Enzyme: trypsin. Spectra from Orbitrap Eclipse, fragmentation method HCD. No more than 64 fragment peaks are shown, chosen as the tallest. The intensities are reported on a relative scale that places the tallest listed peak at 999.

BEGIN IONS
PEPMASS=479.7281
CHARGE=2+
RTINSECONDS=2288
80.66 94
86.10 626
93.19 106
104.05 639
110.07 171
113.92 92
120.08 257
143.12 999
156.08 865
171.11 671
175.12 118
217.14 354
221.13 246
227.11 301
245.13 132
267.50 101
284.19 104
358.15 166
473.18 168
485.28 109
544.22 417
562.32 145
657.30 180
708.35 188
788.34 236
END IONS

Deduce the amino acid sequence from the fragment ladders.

The precursor sits at m/z 479.7281 with charge 2+, so the neutral mass is 957.442 Da.

With water plus a proton (19.018) as the starting point, the y ladder from the C-terminus reads:
y1 156.08: +137.06 = H
y2 227.11: +71.03 = A
y3 358.15: +131.04 = M
y4 473.18: +115.03 = D
y5 544.22: +71.04 = A
y6 657.30: +113.08 = L/I
y7 788.34: +131.04 = M
MH+ exceeds the last y ion by 170.11, corresponding to possibly A + V, or G + L/I

Result: [170.11 Da]MLADMAH, incomplete where a mass is shown. L is written for L/I.

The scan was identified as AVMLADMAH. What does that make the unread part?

170.11 Da is AV, whose residues add up to 170.106.
The peptide's calculated mass is 957.441 Da.

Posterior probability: 0.99
Peak assignments: 156.08 is y1 | 227.11 is y2 | 358.15 is y3 | 473.18 is y4 | 544.22 is y5 | 657.30 is y6 | 788.34 is y7 | 171.11 is b2 | 143.12 is a2 | 217.14 is int(ML-CO) | 245.13 is int(ML) | 86.10 is imm L/I | 104.05 is imm M | 110.07 is imm H